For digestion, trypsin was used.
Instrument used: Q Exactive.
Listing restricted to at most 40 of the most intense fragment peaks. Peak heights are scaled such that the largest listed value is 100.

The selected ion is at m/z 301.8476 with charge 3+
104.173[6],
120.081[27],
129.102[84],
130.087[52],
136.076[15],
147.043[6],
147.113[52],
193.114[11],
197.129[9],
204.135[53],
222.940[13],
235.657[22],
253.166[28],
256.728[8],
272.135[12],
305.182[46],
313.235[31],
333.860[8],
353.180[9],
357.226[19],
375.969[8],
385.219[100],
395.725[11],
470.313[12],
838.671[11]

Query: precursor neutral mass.
Using (m/z − 1.00728) × 3, the mass is 902.521 Da.

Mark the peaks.
- 129.102: y1-H2O
- 130.087: y1-NH3
- 147.113: y1
- 193.114: b3 2+
- 204.135: y2
- 253.166: b2-NH3
- 272.135: internal RD
- 305.182: y3
- 357.226: a3
- 385.219: b3
- 395.725: y7 2+

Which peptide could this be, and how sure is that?
IRDLTTGK (99%)

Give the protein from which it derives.
Protease 2 (ptrB, S5ZKZ4, Treponema pedis), residues 195 to 202.

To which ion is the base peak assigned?
You are looking at b3 at m/z 385.219, which corresponds to the first 3 residues (IRD), charge 1+.

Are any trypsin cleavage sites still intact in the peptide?
Yes, 1; the enzyme did not cut after R2.

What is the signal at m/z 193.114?
The annotation at m/z 193.114 is b3 2+, which stands for the first 3 residues (IRD), charge 2+.